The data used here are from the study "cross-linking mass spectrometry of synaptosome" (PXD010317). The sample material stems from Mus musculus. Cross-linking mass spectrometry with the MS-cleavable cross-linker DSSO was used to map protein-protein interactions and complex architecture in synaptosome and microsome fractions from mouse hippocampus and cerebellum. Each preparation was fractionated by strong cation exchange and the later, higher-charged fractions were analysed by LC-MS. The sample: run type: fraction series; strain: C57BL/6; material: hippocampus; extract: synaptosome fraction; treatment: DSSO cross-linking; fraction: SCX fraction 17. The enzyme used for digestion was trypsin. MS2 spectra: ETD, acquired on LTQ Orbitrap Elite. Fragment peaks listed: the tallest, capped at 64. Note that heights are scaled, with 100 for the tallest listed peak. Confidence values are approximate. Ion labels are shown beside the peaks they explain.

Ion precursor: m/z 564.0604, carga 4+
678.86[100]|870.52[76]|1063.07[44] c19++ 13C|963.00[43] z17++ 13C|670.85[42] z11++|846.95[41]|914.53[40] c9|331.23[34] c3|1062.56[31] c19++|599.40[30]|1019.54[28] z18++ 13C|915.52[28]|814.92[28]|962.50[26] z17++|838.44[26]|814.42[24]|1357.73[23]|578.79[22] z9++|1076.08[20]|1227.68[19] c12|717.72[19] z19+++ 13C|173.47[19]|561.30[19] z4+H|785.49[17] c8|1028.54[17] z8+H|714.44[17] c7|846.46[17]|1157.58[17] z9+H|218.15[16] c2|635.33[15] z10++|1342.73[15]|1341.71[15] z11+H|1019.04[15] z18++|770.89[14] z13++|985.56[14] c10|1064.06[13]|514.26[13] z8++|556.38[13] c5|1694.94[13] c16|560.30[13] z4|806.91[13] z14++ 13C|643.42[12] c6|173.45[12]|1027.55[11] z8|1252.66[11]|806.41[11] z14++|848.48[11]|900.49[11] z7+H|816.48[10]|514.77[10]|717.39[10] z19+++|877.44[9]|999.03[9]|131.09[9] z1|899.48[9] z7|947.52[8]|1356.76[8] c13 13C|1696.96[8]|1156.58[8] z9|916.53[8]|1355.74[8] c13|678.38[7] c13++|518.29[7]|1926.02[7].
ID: SLLKPSAAEAIEQLPEDWKK
Assignment confidence: almost certain
Modifications: none
Formula: C102H165N25O32
Calculated mass: 2252.2052 Da
Cleavages seen: 14 of 19
Protein's organism: Mus musculus
Order taken from the database: K4-P5, L14-E16, D17-K19